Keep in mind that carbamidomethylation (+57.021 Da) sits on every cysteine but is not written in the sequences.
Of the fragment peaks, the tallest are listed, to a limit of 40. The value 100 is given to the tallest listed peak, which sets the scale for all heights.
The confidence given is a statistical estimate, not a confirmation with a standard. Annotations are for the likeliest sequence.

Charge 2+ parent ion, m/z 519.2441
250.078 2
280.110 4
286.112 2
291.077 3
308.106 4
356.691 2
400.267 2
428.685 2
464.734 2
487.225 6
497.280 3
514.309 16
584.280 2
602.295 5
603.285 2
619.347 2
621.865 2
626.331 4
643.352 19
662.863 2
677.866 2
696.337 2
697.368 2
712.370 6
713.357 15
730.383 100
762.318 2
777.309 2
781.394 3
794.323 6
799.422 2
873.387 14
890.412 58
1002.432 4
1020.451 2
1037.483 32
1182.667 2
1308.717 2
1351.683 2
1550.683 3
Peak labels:
- y3 +RPK, 400.267
- y4 +N, 514.309
- y5 +E, 643.352
- y6 +S, 730.383
- y7 +C, 890.412
- b2 +FC, 308.106
- b6, 794.323
- y4-NH3, 497.280
- y5-NH3, 626.331
- y6-H2O, 712.370
- y6-NH3, 713.357
- y6-H2O(2+), 356.691
- y7-NH3, 873.387
- a2, 280.110
- precursor, 1037.483
- internal SENR, 487.225
Sequence: FCSENRPK - 99%
Modified residues: only the fixed ones
Monoisotopic mass: 1036.4760 Da
Matched intensity: 84%
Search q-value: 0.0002
Measured neutral mass: 1036.474 Da
Specificity: one end was not made by the enzyme
Stretches of unproven order: P7-K8

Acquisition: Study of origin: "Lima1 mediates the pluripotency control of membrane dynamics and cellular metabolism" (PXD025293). Source species: Mus musculus. The sample: treatment: proximity-dependent biotinylation of Lima1 interactors; extract: anti-biotin antibody enrichment of biotinylated peptides. Proteolysis: trypsin. Data were collected on timsTOF Pro. Processing: isotope clusters collapsed and converted to charge 1; other peaks left as measured.